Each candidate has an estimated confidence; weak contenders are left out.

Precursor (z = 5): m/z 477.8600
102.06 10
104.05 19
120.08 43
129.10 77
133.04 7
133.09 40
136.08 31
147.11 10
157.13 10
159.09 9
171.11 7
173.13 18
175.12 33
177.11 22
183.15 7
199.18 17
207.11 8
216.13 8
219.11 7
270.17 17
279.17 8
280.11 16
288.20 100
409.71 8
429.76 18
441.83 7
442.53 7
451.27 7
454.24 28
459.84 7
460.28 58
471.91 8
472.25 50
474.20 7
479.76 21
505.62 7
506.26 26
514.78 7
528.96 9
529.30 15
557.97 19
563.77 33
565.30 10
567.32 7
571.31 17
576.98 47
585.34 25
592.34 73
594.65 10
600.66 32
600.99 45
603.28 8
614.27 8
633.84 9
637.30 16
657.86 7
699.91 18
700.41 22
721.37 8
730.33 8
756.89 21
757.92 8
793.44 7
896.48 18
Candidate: KQQSIAGSADSKPIDVSRLDLR via the M+1 peak
Match confidence: very likely, 90%
PTMs: none | Elemental formula: C100H174N32O35 | Monoisotopic mass: 2383.2819 Da | Explained intensity: 42% | Bonds covered: 10 of 21 | Source protein: Aminoacyl tRNA synthase complex-interacting multifunctional protein 1 (AIMP1, Q12904) | Protein's organism: Homo sapiens
Assignments:
y1: 175.12
y2: 288.20
y7++: 429.76
b4-H2O: 454.24
b4: 472.25
y14+++: 528.96
y14+++ isotope: 529.30
y15+++: 557.97
b5-H2O: 567.32
y16+++: 576.98
b5: 585.34
y10++: 592.34
y17+++: 600.66
y17+++ isotope: 600.99
y12++: 699.91
y12++ isotope: 700.41

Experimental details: Taxonomy: Homo sapiens. The sample: strain: K562; material: cytoplasmic fraction; extract: total protein; method: nanoLC-MS/MS Q Exactive Plus, data-dependent. The sample was digested using trypsin. Frag. method: HCD.